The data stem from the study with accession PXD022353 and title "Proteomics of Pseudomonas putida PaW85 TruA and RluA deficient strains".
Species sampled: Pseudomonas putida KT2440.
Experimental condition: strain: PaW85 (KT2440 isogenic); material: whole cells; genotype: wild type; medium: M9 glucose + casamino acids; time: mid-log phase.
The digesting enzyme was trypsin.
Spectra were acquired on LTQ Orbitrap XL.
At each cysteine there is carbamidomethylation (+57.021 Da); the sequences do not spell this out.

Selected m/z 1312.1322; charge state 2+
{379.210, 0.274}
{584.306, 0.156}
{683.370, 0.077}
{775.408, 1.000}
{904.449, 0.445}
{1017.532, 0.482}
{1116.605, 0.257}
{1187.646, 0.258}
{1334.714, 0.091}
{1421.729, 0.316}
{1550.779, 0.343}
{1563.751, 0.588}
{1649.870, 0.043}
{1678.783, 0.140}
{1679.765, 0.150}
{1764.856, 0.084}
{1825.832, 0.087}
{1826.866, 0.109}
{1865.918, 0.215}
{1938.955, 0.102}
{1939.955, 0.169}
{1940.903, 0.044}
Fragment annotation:
379.210 → y3
775.408 → y7
904.449 → y8
1017.532 → y9
1116.605 → y10
1187.646 → y11
1334.714 → y12
1421.729 → y13
1550.779 → y14
1649.870 → y15
1764.856 → y16
1865.918 → y17
Proposed sequence: VDASQEQTDVESFAVLEPLADGFR
Confidence: high
Alternatives: none
Calculated mass: 2622.2449 Da; Error: +1.9 ppm; Matched intensity: 70%; Taxon: Pseudomonas putida
Likely also present: VGGAADLVLFDPQASTVAGEQWFSR, 2+, precursor 1311.16. Ions: b7 584.306, b8 683.370, y14 1563.751, y15 1678.783